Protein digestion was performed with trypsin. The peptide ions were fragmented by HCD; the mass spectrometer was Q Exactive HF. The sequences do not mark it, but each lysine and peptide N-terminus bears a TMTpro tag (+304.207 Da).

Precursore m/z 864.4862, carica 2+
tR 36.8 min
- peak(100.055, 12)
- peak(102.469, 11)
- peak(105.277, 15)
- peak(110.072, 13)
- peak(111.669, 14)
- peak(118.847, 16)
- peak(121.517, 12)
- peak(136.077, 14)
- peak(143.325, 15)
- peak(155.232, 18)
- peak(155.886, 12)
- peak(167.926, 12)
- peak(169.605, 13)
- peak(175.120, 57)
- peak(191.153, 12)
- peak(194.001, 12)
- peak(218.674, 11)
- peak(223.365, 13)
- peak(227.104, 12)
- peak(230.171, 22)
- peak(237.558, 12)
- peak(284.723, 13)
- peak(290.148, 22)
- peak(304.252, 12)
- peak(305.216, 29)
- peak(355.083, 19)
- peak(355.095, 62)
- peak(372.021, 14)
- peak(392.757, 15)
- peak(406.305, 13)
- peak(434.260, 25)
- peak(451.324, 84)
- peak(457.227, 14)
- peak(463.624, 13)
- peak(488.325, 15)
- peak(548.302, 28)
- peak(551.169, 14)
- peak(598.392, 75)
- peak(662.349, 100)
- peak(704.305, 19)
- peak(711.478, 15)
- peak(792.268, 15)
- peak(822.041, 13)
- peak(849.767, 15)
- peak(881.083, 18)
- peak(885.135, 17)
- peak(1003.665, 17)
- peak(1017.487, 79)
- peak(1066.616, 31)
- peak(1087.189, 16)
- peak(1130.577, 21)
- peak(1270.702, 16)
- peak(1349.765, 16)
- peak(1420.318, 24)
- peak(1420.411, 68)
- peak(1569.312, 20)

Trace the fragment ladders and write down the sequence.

The precursor has m/z 864.4862 and charge 2+, which gives a neutral mass of 1726.958 Da.

y series, read from the C-terminus, starting from water plus a proton (19.018):
y1 451.324: +432.306 = K(+304.21)
y2 598.392: +147.068 = F
y3 711.478: +113.086 = L/I
y 1066.616: +355.138 = an unread stretch
The gap from the last y ion to the whole peptide (MH+) is 661.35, which corresponds to an unread stretch

Starting from a proton (1.007), the b series reads from the N-terminus:
b1 434.260: +433.253 = E with the terminal +304.21
b2 548.302: +114.042 = N
b3 662.349: +114.047 = N
b 1017.487: +355.138 = an unread stretch
b 1130.577: +113.090 = L/I
Gap between the last b ion and the whole peptide (MH+, less water): 579.38 = a gap that fits F + K(+304.21) (order open)

Putting the steps together: ENN{355.138}LFK. This is not a full sequence. I and L are not distinguished.

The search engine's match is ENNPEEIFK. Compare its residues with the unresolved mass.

355.138 = PEE (calculated 355.138)
Total: 1726.939 Da calculated, 1726.958 Da from the precursor.

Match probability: 99%
Ions assigned:
662.349: b3
451.324: y1
1017.487: b6
598.392: y2
1066.616: y6
305.216: tag ion
548.302: b2
434.260: b1
1130.577: b7
711.478: y3